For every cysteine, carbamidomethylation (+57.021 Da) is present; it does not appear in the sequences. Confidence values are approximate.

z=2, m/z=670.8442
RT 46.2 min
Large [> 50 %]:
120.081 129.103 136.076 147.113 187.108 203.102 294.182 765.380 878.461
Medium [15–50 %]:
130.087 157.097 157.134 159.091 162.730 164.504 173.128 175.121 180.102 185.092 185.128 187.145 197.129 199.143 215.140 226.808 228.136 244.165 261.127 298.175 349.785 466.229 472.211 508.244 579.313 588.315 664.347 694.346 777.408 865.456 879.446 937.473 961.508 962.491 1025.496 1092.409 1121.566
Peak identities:
120.081	immonium F
765.380	y7
878.461	y8
294.182	y2
147.113	y1
129.103	y1-18
203.102	b2
130.087	y1-17
1025.496	y9
187.145	int. TI-28
694.346	y6
466.229	y4
157.134	int. LA-28
298.175	b3-18
185.092	b2-18
579.313	y5
215.140	int. TI
185.128	int. LA
261.127	int. IM(ox)
197.129	int. TI-18
Peptide: TTIM(ox)LADLGDFK, high
Precursor neutral mass: 1339.674 Da
Order taken from the database: G9-D10

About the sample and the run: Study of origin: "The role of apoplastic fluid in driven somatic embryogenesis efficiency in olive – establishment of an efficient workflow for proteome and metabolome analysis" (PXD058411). This sample is of Olea europaea subsp. europaea origin. Sample details: strain: cultivar Galega vulgar, embryogenic line; material: conditioned culture medium (secretome). The peptides come from proteins digested with trypsin. The mass spectrometer used for acquisition was Orbitrap Exploris 240.